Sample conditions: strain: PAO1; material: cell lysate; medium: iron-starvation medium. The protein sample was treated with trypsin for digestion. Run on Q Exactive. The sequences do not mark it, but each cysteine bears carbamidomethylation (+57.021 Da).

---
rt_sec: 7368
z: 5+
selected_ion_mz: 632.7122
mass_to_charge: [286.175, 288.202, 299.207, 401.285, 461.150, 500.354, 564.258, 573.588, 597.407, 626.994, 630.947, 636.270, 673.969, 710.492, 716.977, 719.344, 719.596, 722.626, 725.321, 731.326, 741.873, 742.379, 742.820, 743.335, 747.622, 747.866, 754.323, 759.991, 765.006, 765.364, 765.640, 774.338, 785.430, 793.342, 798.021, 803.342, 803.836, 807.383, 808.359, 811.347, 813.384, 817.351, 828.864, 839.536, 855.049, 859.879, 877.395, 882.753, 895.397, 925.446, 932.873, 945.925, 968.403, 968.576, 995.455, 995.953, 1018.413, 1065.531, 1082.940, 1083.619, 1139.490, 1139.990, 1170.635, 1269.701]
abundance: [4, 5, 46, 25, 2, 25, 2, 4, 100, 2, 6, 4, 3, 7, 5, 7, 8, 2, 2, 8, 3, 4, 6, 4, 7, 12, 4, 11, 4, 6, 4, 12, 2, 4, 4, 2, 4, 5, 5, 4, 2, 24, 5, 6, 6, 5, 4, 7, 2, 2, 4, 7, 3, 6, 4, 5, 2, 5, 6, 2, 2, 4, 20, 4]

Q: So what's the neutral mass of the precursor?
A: A neutral mass of 3158.525 Da follows from (m/z − 1.00728) × 5.

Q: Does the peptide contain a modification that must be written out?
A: No, none.

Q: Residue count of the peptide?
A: It has 28 residues.

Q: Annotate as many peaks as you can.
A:
mz,ion
597.41,y_5
299.21,y_5^2
401.29,y_3
500.35,y_4
817.35,b_22^3
1170.64,y_10
774.34,b_21^3
731.33,b_20^3
710.49,y_6
945.93,b_17^2
968.58,y_8
630.95,b_17^3
839.54,y_7
855.05,b_23^3
828.86,b_15^2
1065.53,y_19-H2O^2
288.20,y_2
995.95,b_18^2+i
877.40,b_16^2
286.18,b_3
995.46,b_18^2
793.34,b_14^2
1269.70,y_11
1083.62,y_9
461.15,internal-SDEE

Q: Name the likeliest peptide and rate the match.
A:
1. TALTQAHCEACRADAPHVSDEELPVLLR - 0.99

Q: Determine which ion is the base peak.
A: At m/z 597.407: y_5, corresponding to the last 5 residues (PVLLR), charge 1+.

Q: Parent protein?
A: Pterin-4-alpha-carbinolamine dehydratase (phhB, P43335), residues 2 to 29.